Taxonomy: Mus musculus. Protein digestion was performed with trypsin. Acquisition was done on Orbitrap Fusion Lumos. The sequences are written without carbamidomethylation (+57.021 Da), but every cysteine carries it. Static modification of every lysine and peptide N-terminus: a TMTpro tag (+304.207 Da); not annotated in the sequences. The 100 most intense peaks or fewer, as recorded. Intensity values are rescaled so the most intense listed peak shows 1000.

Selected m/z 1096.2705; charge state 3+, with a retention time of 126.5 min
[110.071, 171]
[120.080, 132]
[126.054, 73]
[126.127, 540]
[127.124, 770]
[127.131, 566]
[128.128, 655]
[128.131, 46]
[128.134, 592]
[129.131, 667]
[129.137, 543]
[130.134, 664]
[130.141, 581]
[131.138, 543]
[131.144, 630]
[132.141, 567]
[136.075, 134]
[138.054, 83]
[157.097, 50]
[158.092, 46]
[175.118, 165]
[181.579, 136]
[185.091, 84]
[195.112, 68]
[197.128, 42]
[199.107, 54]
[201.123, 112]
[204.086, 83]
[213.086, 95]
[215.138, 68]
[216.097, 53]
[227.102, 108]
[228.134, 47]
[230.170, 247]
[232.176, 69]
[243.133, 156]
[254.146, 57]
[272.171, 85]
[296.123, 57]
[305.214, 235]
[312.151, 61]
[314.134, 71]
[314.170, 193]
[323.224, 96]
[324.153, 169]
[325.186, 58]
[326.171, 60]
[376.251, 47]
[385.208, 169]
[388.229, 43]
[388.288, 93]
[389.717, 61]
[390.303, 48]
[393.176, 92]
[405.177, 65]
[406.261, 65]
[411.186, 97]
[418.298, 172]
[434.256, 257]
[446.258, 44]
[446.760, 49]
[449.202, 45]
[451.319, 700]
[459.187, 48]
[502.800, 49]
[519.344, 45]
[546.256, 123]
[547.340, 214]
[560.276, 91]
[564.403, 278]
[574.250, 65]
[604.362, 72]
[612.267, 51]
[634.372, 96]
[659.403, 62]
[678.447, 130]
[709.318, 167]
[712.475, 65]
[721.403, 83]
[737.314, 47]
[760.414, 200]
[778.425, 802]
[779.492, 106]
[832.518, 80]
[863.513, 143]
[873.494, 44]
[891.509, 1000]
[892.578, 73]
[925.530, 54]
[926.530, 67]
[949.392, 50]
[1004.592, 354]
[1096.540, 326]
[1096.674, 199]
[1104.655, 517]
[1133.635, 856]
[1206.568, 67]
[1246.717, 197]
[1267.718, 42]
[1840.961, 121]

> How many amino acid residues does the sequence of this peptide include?
Length: 24 residues.

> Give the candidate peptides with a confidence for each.
EISSGLLEIISPPESYYPDLTNLK
Confidence: firm
Close rivals: nothing close

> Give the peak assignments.
b6: 891.51
b8: 1133.64
b5: 778.43
reporter ion: 127.12
y1: 451.32
reporter ion: 129.13
reporter ion: 130.13
reporter ion: 128.13
reporter ion: 131.14
reporter ion: 128.13
reporter ion: 130.14
reporter ion: 132.14
reporter ion: 127.13
reporter ion: 131.14
reporter ion: 129.14
reporter ion: 126.13
y7: 1104.66
b7: 1004.59
y2: 564.40
b1: 434.26
tag ion: 305.21
b2: 547.34
b5-H2O: 760.41
b9: 1246.72
int(PPE): 324.15
int(LE): 243.13
a6: 863.51
immonium Y: 136.08
y3: 678.45
y13: 1840.96
int(IS): 201.12
int(PE): 227.10
y4: 779.49
int(SPPE): 411.19
b3: 634.37
int(PD): 213.09
int(SP): 185.09
b4: 721.40
y5: 892.58
int(PES): 314.13
int(PP): 195.11
int(LT): 215.14
int(PPESY): 574.25
a1: 406.26
int(PDL): 326.17
int(PES-H2O): 296.12
int(PE-CO): 199.11
int(TN): 216.10
int(SP-CO): 157.10
int(PPESYY): 737.31
int(NL): 228.13
reporter ion: 128.13
a2: 519.34
b6-H2O: 873.49
y8: 1267.72
int(LT-H2O): 197.13

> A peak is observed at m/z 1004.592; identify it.
m/z 1004.592 is b7: the first 7 residues (EISSGLL), charge 1+.

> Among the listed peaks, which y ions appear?
y1, y2, y3, y4, y5, y7, y8 and y13.

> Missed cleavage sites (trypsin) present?
There are none.

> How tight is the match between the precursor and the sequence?
The calculated m/z is 1096.2700, so the error is +0.5 ppm.